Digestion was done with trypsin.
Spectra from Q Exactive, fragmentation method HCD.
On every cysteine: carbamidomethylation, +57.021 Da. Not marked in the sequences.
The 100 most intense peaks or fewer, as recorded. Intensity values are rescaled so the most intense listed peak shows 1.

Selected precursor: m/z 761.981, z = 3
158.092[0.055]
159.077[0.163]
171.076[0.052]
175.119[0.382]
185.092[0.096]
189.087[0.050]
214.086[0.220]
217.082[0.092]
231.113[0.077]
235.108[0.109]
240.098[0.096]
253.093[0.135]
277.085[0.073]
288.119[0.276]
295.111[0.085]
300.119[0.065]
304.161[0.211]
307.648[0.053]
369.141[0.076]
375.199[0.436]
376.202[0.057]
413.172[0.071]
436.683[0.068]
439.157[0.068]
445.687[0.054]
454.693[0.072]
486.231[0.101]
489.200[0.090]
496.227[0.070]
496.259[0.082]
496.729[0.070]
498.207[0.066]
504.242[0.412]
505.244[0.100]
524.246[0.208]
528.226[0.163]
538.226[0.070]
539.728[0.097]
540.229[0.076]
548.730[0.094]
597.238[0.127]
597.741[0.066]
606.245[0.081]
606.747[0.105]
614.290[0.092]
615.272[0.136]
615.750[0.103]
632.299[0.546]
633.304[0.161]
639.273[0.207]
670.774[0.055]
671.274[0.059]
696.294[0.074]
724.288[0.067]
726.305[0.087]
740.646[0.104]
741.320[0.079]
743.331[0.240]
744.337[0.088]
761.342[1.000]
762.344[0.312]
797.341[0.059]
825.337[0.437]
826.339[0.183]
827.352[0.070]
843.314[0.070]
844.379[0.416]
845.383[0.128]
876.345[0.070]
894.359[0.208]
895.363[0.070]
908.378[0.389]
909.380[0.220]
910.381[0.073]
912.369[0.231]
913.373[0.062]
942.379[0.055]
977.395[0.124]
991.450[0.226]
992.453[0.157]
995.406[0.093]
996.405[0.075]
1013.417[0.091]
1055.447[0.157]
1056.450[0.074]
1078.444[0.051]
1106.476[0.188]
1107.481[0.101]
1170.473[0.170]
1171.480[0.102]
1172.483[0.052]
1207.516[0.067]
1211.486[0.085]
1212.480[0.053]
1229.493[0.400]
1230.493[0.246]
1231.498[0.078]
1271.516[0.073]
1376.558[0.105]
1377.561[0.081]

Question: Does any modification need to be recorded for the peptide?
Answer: Yes. To be listed: oxidation on M14.

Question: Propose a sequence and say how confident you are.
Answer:
  TGEVHDGESTTDFM[Oxidation]EQEAER (99%)

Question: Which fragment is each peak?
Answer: 158.09 -> y1-NH3, 159.08 -> b2, 171.08 -> internal-ST-H2O, 175.12 -> y1, 189.09 -> internal-ST, 217.08 -> internal-ES, 253.09 -> internal-HD, 277.09 -> internal-M[Oxidation]E, 288.12 -> b3, 295.11 -> internal-FM[Oxidation], 304.16 -> y2, 307.65 -> y5-H2O(2+), 375.20 -> y3, 376.20 -> y3 13C, 413.17 -> b8(2+), 439.16 -> internal-HDGE, 445.69 -> y7-H2O(2+), 454.69 -> y7(2+), 486.23 -> y4-H2O, 496.23 -> y8-CH4SO(2+), 496.73 -> y8-CH4SO(2+) 13C, 498.21 -> b10-H2O(2+), 504.24 -> y4, 505.24 -> y4 13C, 524.25 -> b5, 528.23 -> y8(2+), 548.73 -> b11-H2O(2+), 606.25 -> b12-H2O(2+), 606.75 -> b12-H2O(2+) 13C, 614.29 -> y5-H2O, 615.27 -> y5-NH3, 632.30 -> y5, 633.30 -> y5 13C, 639.27 -> b6, 696.29 -> b7, 740.65 -> precursor-CH4SO(3+), 743.33 -> y6-H2O, 744.34 -> y6-H2O 13C, 797.34 -> a8, 825.34 -> b8, 826.34 -> b8 13C, 844.38 -> y7-CH4SO, 845.38 -> y7-CH4SO 13C, 894.36 -> b9-H2O, 895.36 -> b9-H2O 13C, 908.38 -> y7, 909.38 -> y7 13C, 910.38 -> y7 13C2, 912.37 -> b9, 913.37 -> b9 13C, 991.45 -> y8-CH4SO, 992.45 -> y8-CH4SO 13C, 995.41 -> b10-H2O, 996.41 -> b10-H2O 13C, 1013.42 -> b10, 1055.45 -> y8, 1056.45 -> y8 13C, 1106.48 -> y9-CH4SO, 1107.48 -> y9-CH4SO 13C, 1170.47 -> y9, 1171.48 -> y9 13C, 1172.48 -> y9 13C2, 1207.52 -> y10-CH4SO, 1211.49 -> b12-H2O, 1212.48 -> b12-H2O 13C, 1229.49 -> b12, 1230.49 -> b12 13C, 1231.50 -> b12 13C2, 1271.52 -> y10, 1376.56 -> b13, 1377.56 -> b13 13C

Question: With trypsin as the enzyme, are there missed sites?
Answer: No missed cleavages.

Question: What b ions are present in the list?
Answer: b2, b3, b5, b6, b7, b8, b9, b10, b12 and b13.

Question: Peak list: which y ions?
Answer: y1, y2, y3, y4, y5, y7, y8, y9 and y10.

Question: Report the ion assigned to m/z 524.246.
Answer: That's b5 at m/z 524.246, in other words the first 5 residues (TGEVH), charge 1+.